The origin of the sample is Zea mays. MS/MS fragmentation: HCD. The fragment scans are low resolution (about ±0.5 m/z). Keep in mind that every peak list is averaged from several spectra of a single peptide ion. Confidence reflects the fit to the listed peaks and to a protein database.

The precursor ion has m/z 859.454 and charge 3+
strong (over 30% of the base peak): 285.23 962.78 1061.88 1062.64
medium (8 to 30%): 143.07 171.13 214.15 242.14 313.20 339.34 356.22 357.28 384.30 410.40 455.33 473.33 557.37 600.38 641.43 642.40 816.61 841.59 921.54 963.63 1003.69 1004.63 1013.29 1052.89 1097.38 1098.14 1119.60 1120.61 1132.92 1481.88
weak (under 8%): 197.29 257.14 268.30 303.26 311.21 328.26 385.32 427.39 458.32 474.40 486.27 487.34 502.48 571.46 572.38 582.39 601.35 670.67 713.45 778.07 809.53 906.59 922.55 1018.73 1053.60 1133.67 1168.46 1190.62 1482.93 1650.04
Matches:
* VAAAAAPTPGESPRAPEPPPAPAPAASK: 0.99
Molecular formula: C114H182N32O36; Share of listed intensity explained: 55%; Bonds covered: 12 of 27
Labelled peaks: 171.13 = b2 | 214.15 = a3 | 242.14 = b3 | 285.23 = a4 | 313.20 = b4 | 384.30 = b5 | 385.32 = b5 13C | 427.39 = a6 | 455.33 = b6 | 473.33 = y5 | 474.40 = y5 13C | 502.48 = y11 2+ | 641.43 = y7 | 809.53 = y9 | 906.59 = y10 | 962.78 = y20 2+ | 1003.69 = y11 | 1004.63 = y11 13C | 1013.29 = y21 2+ | 1052.89 = b23 2+ or y22-H2O 2+ | 1061.88 = y22 2+ | 1097.38 = y23 2+ | 1132.92 = y24 2+ | 1168.46 = y25 2+